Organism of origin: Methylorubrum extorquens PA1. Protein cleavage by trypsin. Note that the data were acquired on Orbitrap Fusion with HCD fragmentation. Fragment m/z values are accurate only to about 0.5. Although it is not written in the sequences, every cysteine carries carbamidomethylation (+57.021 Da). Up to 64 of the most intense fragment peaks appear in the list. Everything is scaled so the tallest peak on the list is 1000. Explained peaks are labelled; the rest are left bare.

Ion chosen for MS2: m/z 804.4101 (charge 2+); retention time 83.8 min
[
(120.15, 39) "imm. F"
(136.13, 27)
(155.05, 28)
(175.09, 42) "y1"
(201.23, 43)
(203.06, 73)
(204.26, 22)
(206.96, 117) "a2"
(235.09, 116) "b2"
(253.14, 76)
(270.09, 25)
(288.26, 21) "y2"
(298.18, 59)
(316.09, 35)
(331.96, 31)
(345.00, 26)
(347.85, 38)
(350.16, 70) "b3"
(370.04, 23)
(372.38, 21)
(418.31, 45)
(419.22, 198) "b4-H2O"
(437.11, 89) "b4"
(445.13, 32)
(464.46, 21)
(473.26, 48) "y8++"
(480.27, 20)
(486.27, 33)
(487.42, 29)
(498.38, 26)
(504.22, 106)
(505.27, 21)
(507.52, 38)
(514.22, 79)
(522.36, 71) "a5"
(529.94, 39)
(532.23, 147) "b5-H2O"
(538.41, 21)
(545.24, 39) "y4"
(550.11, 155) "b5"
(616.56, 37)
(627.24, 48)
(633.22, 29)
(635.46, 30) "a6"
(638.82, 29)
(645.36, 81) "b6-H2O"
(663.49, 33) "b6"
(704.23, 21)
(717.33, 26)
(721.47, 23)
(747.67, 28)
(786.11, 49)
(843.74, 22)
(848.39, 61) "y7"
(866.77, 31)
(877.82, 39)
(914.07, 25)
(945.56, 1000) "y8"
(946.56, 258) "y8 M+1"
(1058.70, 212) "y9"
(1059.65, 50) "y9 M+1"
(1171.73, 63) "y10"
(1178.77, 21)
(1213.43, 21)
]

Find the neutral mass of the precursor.
1606.806 Da, found by subtracting 1.00728 from the m/z and multiplying the difference by 2.

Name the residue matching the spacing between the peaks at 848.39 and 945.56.
gap=97.17; residue=proline (P); residue mass=97.05

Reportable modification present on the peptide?
No.

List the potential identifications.
SFDSIIPTMAEQIR (high, 98%)

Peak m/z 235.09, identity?
The signal at m/z 235.09 corresponds to b2, namely the first 2 residues (SF), charge 1+.

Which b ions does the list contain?
b2, b3, b4, b5 and b6.

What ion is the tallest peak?
The peak at m/z 945.56 is the ion y8, which here means the last 8 residues (PTMAEQIR), charge 1+.